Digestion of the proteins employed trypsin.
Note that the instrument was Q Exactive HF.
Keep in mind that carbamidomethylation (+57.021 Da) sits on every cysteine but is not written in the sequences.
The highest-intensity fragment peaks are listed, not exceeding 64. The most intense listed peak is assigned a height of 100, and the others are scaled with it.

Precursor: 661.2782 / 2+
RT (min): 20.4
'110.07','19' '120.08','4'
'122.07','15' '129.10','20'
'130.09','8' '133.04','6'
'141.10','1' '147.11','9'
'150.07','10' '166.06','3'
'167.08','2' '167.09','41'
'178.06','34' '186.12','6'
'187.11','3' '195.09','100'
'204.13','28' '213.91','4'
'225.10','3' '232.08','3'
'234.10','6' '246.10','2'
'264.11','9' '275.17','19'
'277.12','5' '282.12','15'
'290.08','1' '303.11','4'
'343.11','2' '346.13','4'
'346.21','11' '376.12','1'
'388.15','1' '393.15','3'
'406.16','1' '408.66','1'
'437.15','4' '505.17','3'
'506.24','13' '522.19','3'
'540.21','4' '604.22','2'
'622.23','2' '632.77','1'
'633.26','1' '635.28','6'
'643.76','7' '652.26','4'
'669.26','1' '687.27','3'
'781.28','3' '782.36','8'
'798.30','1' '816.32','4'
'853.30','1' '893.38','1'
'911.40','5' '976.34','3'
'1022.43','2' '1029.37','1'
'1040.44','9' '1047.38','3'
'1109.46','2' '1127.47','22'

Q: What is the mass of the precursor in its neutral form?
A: 1320.542 Da, which is the difference m/z − 1.00728 multiplied by 2.

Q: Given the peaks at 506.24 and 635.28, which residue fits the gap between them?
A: Between the peaks lies a gap of 129.04, matching glutamate (E), for which the residue mass is 129.04.

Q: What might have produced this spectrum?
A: GHSEEFECAAGK
Estimated probability: 0.99

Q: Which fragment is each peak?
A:
b2: 195.09
a2: 167.09
y2: 204.13
y10: 1127.47
y1-H2O: 129.10
y3: 275.17
imm. H: 110.07
b3: 282.12
y5: 506.24
y4: 346.21
b3-H2O: 264.11
y9: 1040.44
y1: 147.11
y1-NH3: 130.09
imm. C(cam): 133.04
y2-H2O: 186.12
y6: 635.28
y8: 911.40
EF internal: 277.12
b7: 816.32
SEE internal: 346.13
imm. F: 120.08
CAA internal: 303.11
FEC internal: 437.15
b5: 540.21
b6: 687.27
b9: 1047.38
b4-H2O: 393.15
b8: 976.34
b5-H2O: 522.19
CA internal: 232.08
y2-NH3: 187.11
HS internal: 225.10
y9-H2O: 1022.43
y10-H2O: 1109.46
EEF internal: 406.16
EEF-H2O internal: 388.15
b7-H2O: 798.30
EC internal: 290.08
b9-H2O: 1029.37
b6-H2O: 669.26
y11++: 632.77
y8-H2O: 893.38
b7++: 408.66

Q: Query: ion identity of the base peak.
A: Peak at m/z 195.09, assigned b2: the first 2 residues (GH), charge 1+.

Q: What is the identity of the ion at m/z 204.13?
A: m/z 204.13 is due to y2, that is, the last 2 residues (GK), charge 1+.